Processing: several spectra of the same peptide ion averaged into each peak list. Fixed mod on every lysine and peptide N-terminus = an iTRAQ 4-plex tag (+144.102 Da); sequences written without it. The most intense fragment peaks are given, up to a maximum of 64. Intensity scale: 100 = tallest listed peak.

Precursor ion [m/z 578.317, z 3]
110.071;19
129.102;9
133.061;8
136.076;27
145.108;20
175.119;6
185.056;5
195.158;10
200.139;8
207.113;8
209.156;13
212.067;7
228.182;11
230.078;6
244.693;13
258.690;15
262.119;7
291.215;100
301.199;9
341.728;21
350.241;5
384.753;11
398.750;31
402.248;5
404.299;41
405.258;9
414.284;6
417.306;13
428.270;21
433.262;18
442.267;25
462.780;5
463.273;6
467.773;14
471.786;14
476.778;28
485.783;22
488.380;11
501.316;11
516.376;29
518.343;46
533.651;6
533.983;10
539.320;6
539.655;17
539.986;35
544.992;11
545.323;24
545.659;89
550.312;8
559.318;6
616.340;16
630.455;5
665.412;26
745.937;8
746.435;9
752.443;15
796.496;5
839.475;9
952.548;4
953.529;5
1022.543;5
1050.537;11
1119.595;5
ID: KVPS(ph)NSSFNIK
Estimated confidence: secure, 99%
Modified residues: phosphorylation on S4 | Intensity explained: 57% | Cleavages seen: 8 of 10
Explained peaks: y1+ (291.215) | y2+ (404.299) | y3+ (518.343) | y4+ (665.412) | y5+ (752.443) | y6+ (839.475) | b1+ (417.306) | b1++ (209.156) | b2+ (516.376) | b2++ (258.690) | y3-NH3+ (501.316) | y8-H3PO4+ (1022.543) | y9-H3PO4+ (1119.595) | b4-H3PO4++ (341.728) | b5-H3PO4+ (796.496) | b5-H3PO4++ (398.750) | b6-H3PO4++ (442.267) | b7-H3PO4++ (485.783) | b8-H3PO4++ (559.318) | b9-H3PO4++ (616.340) | a2+ (488.380) | prec-H3PO4+++ (545.659) | int. FN (262.119) | intact tag (145.108)

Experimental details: The sample was prepared from Plasmodium falciparum. Fragmentation method: HCD.